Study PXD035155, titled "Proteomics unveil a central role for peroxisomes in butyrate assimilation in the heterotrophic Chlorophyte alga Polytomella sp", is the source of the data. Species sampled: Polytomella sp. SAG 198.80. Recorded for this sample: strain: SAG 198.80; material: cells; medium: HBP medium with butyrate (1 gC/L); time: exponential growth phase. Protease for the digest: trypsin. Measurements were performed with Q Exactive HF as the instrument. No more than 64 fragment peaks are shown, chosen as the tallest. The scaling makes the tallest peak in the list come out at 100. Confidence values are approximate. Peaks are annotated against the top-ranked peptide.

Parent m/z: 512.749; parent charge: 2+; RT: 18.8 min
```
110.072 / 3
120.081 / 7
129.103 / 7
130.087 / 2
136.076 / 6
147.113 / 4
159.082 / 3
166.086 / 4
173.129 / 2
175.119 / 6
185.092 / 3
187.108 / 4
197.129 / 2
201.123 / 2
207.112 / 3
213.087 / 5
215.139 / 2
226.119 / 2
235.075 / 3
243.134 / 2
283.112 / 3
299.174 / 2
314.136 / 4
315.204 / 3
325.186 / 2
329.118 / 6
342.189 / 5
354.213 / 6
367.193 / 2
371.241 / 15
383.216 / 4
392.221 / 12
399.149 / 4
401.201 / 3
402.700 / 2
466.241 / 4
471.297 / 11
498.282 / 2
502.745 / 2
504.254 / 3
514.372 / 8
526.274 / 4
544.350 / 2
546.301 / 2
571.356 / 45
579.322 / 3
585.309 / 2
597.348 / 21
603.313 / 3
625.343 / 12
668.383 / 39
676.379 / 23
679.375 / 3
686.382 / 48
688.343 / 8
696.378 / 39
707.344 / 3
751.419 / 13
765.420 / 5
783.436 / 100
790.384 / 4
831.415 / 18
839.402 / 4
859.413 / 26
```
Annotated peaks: 166.086 y1, 329.118 y2, 839.402 y7, 342.189 b3, 526.274 b5, 625.343 b6, 696.378 b7, 859.413 b8, 498.282 a5, 597.348 a6, 668.383 a7, 831.415 a8, 120.081 imm F
What it could be:
1. ANRPSVAM(+31.99)F, probability 90%
Formula: C43H69N13O14S; Explained intensity: 31%; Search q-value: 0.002; Protein match: 60S ribosomal protein L18a (PPAR00522_LOCUS14045, A0A7S0YJ75); Location: 174-182; Precursor neutral mass: 1023.483 Da; Residues whose order the peaks leave open: A1-N2, P4-S5